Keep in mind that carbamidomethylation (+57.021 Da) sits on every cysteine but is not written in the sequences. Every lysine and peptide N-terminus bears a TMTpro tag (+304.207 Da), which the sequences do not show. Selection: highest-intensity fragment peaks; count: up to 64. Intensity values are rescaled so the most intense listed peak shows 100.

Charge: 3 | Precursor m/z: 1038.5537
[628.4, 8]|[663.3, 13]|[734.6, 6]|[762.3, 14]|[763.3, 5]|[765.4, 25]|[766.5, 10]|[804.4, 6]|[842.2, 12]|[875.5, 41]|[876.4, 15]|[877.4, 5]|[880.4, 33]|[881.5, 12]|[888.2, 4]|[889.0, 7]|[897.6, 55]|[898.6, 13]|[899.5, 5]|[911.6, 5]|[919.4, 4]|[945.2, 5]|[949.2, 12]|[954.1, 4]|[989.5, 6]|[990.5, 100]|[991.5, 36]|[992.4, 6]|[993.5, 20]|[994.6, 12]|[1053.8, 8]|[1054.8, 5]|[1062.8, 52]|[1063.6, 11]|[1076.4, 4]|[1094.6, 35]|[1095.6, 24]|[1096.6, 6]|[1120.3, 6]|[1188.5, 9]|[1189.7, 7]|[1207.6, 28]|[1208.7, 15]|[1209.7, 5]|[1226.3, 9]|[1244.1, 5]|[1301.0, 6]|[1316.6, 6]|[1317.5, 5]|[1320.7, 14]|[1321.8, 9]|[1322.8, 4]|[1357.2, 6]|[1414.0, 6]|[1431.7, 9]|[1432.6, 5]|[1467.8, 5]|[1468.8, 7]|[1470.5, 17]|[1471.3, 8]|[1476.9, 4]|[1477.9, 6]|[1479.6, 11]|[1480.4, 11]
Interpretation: NEDVIDPTQDTNFLLTIDHNLIIR (secure)
Species: Homo sapiens
Fragment annotation: 628.4: y5, 765.4: y6, 880.4: y7, 993.5: y8, 1094.6: y9, 1207.6: y10, 1320.7: y11, 1467.8: y12, 734.6: y12^2, 842.2: y14^2, 1062.8: y18^2, 1120.3: y19^2, 1226.3: y21^2, 663.3: b3, 762.3: b4, 875.5: b5, 990.5: b6, 1188.5: b8, 1316.6: b9, 1431.7: b10, 897.6: b13^2, 954.1: b14^2, 1357.2: b21^2, 1470.5: b23^2, 763.3: b4+i, 766.5: y6+i, 876.4: b5+i, 881.5: y7+i, 991.5: b6+i, 994.6: y8+i, 1095.6: y9+i, 1208.7: y10+i, 1317.5: b9+i, 1321.8: y11+i, 1432.6: b10+i

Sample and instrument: The sample material stems from Homo sapiens. Sample conditions: material: retina (macular punch inferior to fovea); mixed in multiplex: post-mortem interval 12 h and 18 h, 7 donors; fraction: high pH fraction 24% acetonitrile. Cleaved with trypsin. Setup: Orbitrap Eclipse, CID. MS2 resolution: low (0.5 m/z tolerance).